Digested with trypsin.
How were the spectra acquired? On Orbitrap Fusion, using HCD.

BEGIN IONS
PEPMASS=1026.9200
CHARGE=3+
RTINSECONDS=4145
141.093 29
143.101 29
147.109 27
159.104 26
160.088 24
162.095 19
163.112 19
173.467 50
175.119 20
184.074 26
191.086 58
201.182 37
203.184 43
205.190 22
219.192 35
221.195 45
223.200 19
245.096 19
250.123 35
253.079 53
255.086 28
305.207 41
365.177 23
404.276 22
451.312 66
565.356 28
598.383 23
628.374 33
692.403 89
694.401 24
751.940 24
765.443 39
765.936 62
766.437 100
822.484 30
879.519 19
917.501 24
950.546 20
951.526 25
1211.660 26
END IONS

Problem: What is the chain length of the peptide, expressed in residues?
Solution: It contains 18 residues.

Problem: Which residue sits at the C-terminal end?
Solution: Lysine, written K.

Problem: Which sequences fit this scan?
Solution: (itraq8)-K(itraq8)IEFEQFLPM(ox)LQAISNNK(itraq8) 0.99

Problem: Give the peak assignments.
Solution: y1+ 451.312 | y2+ 565.356 | b5++ 628.374 | b6++ 692.403 | b7++ 765.936 | y4+ 766.437 | b8++ 822.484 | y5+ 879.519 | y6+ 950.546

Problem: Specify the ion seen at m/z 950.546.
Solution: What appears at m/z 950.546 is y6+, namely the last 6 residues (AISNNK), charge 1+.

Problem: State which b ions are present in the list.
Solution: b5, b6, b7 and b8.

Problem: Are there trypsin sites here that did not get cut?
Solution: No cut occurred after K1, so the count is 1.